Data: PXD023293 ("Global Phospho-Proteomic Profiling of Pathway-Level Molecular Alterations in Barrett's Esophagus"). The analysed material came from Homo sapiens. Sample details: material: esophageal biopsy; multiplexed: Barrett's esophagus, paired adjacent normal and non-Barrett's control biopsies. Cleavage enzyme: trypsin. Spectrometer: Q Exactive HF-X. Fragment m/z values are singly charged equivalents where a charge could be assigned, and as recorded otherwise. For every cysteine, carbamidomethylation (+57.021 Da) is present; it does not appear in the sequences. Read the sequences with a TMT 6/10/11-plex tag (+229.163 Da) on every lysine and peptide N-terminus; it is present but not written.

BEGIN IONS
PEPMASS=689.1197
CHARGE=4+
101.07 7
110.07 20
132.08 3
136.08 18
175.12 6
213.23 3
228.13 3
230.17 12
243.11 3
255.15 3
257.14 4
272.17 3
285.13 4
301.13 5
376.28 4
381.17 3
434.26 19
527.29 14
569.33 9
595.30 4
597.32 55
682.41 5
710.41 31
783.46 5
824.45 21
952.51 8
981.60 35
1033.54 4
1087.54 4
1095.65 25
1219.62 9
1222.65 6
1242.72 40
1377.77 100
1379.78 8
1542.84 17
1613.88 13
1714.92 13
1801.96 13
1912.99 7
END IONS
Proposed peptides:
1. GFYLNQSTAYHFNPKPASPR	near certain, 99%
Modified residues: only the fixed ones
Formula: C122[13C]8H191N31[15N]2O33
Monoisotopic mass: 2752.4491 Da
Error: +0.2 ppm
Share of listed intensity explained: 75%
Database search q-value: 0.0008
Protein's organism: Homo sapiens
Measured neutral mass: 2752.450 Da
Order not fixed by the main ion series: G1-F2, P14-K15, P16-S18
Matched peaks: 101.07 imm(Q), 110.07 imm(H), 136.08 imm(Y), 175.12 y(1), 228.13 internal-LN, 230.17 intact tag, 243.11 internal-NQ, 255.15 y(2)-17, 257.14 internal-HF-28, 272.17 y(2), 285.13 internal-HF, 301.13 internal-YH, 434.26 b(2), 527.29 y(5), 569.33 a(3), 597.32 b(3), 682.41 a(4), 710.41 b(4), 824.45 b(5), 952.51 b(6), 981.60 y(7), 1095.65 y(8), 1242.72 y(9), 1379.78 y(10), 1542.84 y(11), 1613.88 y(12), 1714.92 y(13), 1801.96 y(14), 1912.99 y(15)-17